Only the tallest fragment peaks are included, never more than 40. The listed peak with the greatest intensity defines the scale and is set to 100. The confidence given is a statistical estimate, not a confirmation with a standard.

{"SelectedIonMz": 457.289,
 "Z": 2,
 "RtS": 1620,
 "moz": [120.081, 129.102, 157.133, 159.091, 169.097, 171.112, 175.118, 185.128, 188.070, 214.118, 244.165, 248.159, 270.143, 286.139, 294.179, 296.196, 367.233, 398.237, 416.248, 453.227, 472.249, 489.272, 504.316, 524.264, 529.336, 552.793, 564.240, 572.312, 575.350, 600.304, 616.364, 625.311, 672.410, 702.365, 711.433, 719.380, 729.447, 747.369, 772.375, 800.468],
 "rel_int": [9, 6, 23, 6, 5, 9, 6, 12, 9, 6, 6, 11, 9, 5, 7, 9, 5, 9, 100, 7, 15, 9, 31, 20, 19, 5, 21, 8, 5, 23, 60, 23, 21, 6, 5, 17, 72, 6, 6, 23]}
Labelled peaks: 129.102 is y1-H2O, 157.133 is a2, 169.097 is int. PA, 185.128 is b2, 248.159 is y2, 270.143 is int. PAT, 367.233 is b4-H2O, 398.237 is y4-H2O, 416.248 is y4, 529.336 is y5, 616.364 is y6, 711.433 is y7-H2O, 729.447 is y7
Best candidate: ALLSLPATK
Reliability: firm, 99%
Monoisotopic mass: 912.5644 Da | Matched intensity: 51% | Bonds covered: 5 of 8 | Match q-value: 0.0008 | Neutral mass: 912.563 Da | Order not shown by the fragments: A1-L2, P6-A7, T8-K9
Probably mixed in: IGAPAPLFK, charge 2, m/z 457.28; its peaks: 171.112 is b2, 294.179 is y2, 504.316 is y4, 575.350 is y5, 672.410 is y6, 800.468 is y8

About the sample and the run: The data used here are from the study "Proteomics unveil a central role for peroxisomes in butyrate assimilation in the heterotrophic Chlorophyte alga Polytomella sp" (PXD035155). Organism(s): Polytomella sp. SAG 198.80. Sample details: strain: SAG 198.80; material: cells; medium: HBP medium with butyrate (1 gC/L); time: exponential growth phase. Proteolysis was carried out with trypsin. MS used: Q Exactive HF.